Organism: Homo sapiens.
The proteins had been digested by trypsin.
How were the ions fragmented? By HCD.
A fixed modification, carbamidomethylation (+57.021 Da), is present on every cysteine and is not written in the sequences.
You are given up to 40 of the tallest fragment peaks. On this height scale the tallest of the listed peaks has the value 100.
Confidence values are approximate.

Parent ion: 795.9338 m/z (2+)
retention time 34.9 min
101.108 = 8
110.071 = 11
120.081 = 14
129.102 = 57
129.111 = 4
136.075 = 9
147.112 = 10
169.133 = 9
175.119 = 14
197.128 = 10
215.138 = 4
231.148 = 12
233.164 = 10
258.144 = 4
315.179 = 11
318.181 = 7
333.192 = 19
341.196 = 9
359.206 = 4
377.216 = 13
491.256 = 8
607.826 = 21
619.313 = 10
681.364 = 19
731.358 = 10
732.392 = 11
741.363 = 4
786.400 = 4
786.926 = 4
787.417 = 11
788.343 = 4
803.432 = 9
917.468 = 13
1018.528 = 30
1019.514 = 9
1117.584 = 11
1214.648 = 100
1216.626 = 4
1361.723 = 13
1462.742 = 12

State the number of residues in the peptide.
The peptide is 14 residues long.

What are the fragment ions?
y11 1214.65, y9 1018.53, y11^2 607.83, y12^2 681.36, imm F 120.08, y1 175.12, y12 1361.72, y8 917.47, b3 377.22, y13 1462.74, precursor-NH3^2 787.42, y6 732.39, y10 1117.58, PV internal 197.13, y5 619.31, PV-CO internal 169.13, y7 803.43, a1 101.11, y4 491.26, y7-NH3 786.40, precursor-H2O^2 786.93, b3-H2O 359.21, imm R 129.11

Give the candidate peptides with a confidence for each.
KTFPVTNALQSQTR
Match confidence: firm
Also possible: n/a

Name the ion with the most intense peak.
m/z 1214.648 = y11; the last 11 residues (PVTNALQSQTR), charge 1+.

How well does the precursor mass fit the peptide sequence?
Compared with the calculated m/z (795.9336), the error amounts to +0.3 ppm.

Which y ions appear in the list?
y1, y4, y5, y6, y7, y8, y9, y10, y11, y12 and y13.

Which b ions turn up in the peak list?
b3.